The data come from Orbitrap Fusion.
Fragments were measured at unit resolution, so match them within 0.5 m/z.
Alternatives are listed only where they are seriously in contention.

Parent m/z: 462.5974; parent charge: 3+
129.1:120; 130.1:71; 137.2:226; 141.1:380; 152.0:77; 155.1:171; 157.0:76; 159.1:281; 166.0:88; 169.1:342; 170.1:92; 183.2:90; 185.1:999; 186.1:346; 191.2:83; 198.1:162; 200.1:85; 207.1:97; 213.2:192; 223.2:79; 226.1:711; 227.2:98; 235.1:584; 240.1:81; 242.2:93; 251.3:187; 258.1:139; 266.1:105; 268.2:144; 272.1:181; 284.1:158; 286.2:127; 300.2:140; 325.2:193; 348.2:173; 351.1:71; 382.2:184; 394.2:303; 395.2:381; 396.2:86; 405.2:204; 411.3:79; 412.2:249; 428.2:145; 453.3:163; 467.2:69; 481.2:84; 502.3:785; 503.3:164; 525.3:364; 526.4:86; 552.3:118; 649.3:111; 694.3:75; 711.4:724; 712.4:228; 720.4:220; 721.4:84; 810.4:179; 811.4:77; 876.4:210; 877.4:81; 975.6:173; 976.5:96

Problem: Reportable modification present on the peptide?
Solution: Yes. Modification entry: a heavy SILAC label on K13.

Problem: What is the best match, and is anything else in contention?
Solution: ANPQVGVAFPHIK(+8) 99%

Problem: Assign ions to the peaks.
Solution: 155.1 [y1], 169.1 [b2-NH3], 266.1 [b3-NH3], 268.2 [y2], 284.1 [b6^2], 405.2 [y3], 411.3 [b4], 502.3 [y4], 503.3 [y4 isotope], 552.3 [y10^2], 649.3 [y5], 720.4 [y6], 721.4 [y6 isotope], 876.4 [y8], 877.4 [y8 isotope], 975.6 [y9], 976.5 [y9 isotope]